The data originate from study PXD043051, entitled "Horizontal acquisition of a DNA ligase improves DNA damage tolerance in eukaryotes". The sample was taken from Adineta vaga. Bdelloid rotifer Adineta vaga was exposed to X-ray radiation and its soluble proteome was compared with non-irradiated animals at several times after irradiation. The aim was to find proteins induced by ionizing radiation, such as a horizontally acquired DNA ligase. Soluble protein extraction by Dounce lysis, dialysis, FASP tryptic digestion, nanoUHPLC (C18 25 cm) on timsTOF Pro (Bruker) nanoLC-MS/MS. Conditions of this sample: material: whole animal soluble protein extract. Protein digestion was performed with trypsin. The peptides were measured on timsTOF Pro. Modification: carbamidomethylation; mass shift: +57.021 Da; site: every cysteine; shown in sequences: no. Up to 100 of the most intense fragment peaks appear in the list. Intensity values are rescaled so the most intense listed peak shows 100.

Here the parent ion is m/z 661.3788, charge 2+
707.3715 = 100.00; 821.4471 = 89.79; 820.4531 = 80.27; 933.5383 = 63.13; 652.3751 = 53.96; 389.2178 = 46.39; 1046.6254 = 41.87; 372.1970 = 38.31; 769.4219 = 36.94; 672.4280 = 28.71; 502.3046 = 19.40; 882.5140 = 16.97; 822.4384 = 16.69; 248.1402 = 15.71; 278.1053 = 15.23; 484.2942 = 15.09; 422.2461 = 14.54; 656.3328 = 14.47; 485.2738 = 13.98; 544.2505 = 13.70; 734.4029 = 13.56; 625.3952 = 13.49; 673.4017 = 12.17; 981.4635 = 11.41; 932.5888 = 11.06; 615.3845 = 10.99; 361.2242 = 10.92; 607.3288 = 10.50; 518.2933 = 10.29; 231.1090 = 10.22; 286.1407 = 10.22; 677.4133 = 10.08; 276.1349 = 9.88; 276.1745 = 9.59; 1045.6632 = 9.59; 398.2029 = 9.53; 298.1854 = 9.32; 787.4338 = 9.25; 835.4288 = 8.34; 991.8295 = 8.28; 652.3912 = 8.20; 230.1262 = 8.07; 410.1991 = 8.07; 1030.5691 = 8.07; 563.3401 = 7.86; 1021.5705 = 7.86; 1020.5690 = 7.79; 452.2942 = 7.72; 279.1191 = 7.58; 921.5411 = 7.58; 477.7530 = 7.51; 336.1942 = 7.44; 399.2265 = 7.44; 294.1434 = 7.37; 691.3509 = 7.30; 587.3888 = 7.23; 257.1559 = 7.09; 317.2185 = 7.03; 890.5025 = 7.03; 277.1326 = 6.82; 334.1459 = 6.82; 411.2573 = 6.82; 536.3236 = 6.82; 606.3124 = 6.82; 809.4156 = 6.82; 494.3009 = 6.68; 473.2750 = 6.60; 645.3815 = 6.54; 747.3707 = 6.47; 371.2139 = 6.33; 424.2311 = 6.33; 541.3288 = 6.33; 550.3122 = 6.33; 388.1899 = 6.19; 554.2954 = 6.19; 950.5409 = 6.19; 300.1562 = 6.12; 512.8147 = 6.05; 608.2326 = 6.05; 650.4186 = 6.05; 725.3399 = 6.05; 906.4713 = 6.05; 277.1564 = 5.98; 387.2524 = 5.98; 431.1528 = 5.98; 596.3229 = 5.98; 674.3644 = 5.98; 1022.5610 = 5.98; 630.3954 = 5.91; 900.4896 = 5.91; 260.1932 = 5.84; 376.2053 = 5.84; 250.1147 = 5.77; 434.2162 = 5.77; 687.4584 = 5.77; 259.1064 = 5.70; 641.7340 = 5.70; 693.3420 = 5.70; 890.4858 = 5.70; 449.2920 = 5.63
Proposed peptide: QFILLGDIFQK
Confidence: 99%
PTMs: none | Molecular formula: C64H100N14O16 | Calculated mass: 1320.7442 Da | Matched intensity: 47% | Bonds covered: 5 of 10
Fragment ions:
- 707.3715: y6
- 820.4531: y7
- 933.5383: y8
- 1046.6254: y9
- 276.1349: b2
- 389.2178: b3
- 502.3046: b4
- 615.3845: b5
- 787.4338: b7
- 518.2933: y4-NH3
- 259.1064: b2-NH3
- 372.1970: b3-NH3
- 484.2942: b4-H2O
- 485.2738: b4-NH3
- 769.4219: b7-H2O
- 882.5140: b8-H2O
- 1030.5691: b9-NH3
- 248.1402: a2
- 361.2242: a3
- 587.3888: a5
- 652.3751: p-H2O 2+
- 286.1407: internal LGD
- 399.2265: internal LLGD